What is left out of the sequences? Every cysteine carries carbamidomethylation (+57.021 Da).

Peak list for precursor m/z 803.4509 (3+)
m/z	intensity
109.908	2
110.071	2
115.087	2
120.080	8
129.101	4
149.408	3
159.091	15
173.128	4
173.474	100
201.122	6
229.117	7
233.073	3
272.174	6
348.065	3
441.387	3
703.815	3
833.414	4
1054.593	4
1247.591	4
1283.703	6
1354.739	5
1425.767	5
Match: VEWIAAVTIAAGTAAIGYLAYKR
Probability: 60%
Ion assignments: b2 at 229.117, b10 at 1054.593, b13 at 1283.703, b14 at 1354.739, b15 at 1425.767, a2 at 201.122, imm(W) at 159.091

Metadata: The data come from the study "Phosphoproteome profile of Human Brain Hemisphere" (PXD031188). This sample is of Homo sapiens origin. Conditions of this sample: material: brain, frontal cortex; hemisphere: left; extract: TiO2 phosphopeptide enrichment. Protease: trypsin. Recorded with HCD fragmentation (instrument: Orbitrap Fusion).